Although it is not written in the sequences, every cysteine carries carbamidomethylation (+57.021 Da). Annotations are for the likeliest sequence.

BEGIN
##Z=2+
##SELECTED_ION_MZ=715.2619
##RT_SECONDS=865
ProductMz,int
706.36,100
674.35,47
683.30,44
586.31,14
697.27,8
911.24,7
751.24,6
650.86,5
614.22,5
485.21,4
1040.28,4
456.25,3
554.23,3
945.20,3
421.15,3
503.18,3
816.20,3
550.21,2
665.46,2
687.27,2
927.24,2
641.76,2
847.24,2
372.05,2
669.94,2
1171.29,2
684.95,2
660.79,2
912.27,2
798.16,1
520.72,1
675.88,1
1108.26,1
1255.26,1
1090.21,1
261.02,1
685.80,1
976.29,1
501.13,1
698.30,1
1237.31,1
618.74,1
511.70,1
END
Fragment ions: 485.21 -> y3 +YM(ox)R, 614.22 -> y4 +E, 751.24 -> y5 +H, 911.24 -> y6 +C, 456.25 -> y6++, 1040.28 -> y7 +E, 586.31 -> y8++ +M, 650.86 -> y9++ +E, 816.20 -> b6, 945.20 -> b7 +E, 1108.26 -> b8 +Y, 641.76 -> y9-H2O++, 501.13 -> b4-H2O, 798.16 -> b6-H2O, 927.24 -> b7-H2O, 1237.31 -> b9-H2O, 706.36 -> p-H2O++, 912.27 -> y6 M+1
Likeliest peptide: EEMECHEYM(ox)R [almost certain]
Theoretical neutral mass: 1428.5108 Da; Precursor error: -1.1 ppm; Intensity explained: 55%; Observed mass: 1428.509 Da

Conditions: Conditions of this sample: run type: standard; material: synthetic tryptic peptide pool. The instrument was Orbitrap Fusion ETD, and the fragmentation method was CID. Fragment m/z values are accurate only to about 0.5. The peptides are synthetic standards.